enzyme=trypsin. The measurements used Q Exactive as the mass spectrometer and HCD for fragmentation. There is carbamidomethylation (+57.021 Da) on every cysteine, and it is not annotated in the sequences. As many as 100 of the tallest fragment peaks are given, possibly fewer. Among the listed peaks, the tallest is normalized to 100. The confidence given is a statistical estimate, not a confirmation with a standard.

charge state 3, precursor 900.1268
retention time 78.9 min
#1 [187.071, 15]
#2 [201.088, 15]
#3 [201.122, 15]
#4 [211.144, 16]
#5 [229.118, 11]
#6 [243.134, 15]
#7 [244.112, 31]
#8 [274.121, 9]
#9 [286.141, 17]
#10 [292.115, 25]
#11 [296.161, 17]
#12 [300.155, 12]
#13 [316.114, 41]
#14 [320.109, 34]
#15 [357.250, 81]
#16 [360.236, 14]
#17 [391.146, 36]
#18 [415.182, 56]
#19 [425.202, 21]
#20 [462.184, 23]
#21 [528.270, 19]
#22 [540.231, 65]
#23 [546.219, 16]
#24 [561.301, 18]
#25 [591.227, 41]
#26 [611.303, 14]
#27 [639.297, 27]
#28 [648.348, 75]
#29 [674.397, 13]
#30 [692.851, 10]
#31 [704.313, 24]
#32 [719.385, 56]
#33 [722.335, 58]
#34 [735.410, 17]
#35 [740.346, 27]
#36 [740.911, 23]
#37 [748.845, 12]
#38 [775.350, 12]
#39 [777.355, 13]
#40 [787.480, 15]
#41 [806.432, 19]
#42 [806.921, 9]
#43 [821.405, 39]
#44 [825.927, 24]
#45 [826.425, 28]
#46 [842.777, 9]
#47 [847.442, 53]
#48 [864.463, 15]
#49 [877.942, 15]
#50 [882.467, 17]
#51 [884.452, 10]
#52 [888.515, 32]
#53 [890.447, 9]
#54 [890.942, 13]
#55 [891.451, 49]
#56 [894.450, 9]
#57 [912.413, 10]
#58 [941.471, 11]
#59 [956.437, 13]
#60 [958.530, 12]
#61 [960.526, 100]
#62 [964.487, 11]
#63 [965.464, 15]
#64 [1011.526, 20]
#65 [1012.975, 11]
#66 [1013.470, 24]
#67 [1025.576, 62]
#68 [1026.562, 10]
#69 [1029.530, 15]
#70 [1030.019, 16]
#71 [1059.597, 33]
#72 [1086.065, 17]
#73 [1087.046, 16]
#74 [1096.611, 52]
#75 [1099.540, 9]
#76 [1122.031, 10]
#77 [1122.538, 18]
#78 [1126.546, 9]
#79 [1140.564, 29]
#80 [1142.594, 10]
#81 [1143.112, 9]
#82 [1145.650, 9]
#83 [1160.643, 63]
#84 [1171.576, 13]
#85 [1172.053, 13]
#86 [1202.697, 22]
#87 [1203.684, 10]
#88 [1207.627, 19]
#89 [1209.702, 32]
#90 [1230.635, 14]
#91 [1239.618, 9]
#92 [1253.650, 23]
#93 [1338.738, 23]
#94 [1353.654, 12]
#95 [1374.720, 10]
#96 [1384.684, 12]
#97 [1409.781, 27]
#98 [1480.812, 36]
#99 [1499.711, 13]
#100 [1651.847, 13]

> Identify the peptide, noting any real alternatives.
GDLEILKDWCHEGPFNLFAVPIK - 99%

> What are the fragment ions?
286.141: b3, 357.250: y3, 415.182: b4, 528.270: b5, 740.346: b12-NH3(2+), 748.845: b12(2+), 777.355: b13(2+), 842.777: y21(3+), 894.450: precursor-NH3(3+), 956.437: b16(2+), 965.464: y16(2+), 1012.975: b17(2+), 1013.470: b17(2+) isotope, 1029.530: y17(2+), 1086.065: y18(2+), 1122.031: b19(2+), 1122.538: b19(2+) isotope, 1142.594: y19(2+), 1145.650: y10, 1171.576: b20(2+), 1202.697: y11